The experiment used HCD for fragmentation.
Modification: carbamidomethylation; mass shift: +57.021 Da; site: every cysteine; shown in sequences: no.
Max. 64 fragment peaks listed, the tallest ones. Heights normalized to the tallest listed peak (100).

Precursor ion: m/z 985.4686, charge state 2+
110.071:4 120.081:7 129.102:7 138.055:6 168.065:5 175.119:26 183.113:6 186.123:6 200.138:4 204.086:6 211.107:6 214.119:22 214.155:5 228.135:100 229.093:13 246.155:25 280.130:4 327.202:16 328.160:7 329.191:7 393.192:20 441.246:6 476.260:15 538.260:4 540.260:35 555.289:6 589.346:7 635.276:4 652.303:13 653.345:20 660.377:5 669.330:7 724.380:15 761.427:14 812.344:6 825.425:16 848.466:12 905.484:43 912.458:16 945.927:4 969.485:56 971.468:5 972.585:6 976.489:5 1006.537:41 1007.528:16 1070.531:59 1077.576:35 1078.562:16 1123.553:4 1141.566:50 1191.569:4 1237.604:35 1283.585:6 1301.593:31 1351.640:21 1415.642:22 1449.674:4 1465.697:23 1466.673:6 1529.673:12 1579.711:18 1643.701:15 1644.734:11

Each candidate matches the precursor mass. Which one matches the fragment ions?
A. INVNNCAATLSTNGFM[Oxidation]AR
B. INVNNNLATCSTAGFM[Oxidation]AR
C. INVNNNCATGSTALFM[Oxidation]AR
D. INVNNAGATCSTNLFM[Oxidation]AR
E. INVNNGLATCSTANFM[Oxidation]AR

Which one? C, INVNNNCATGSTALFM[Oxidation]AR. Matched b and y ions per candidate: 11 for A, 13 for B, 20 for C, 12 for D and 11 for E.

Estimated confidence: 99%
Identified fragments:
m/z 228.14: b2
m/z 1070.53: y10
m/z 969.49: y9
m/z 1141.57: y11
m/z 905.48: y9-CH4SO
m/z 1006.54: y10-CH4SO
m/z 540.26: y4
m/z 1237.60: y12-CH4SO
m/z 1301.59: y12
m/z 175.12: y1
m/z 246.16: y2
m/z 1415.64: y13
m/z 214.12: int(NV)
m/z 1351.64: y13-CH4SO
m/z 653.35: y5
m/z 393.19: y3
m/z 825.43: y7
m/z 327.20: b3
m/z 912.46: y8
m/z 724.38: y6
m/z 476.26: y4-CH4SO
m/z 1643.70: y15
m/z 761.43: y7-CH4SO
m/z 229.09: int(NN)
m/z 652.30: b6-NH3
m/z 1529.67: y14
m/z 848.47: y8-CH4SO
m/z 669.33: b6
m/z 120.08: imm F
m/z 589.35: y5-CH4SO
m/z 329.19: y3-CH4SO
m/z 328.16: int(NVN)
m/z 211.11: b2-NH3
m/z 555.29: b5
m/z 812.34: b7-NH3
m/z 186.12: int(NV-CO)
m/z 1283.59: y12-H2O
m/z 441.25: b4
m/z 200.14: a2
m/z 1123.55: y11-H2O
m/z 538.26: b5-NH3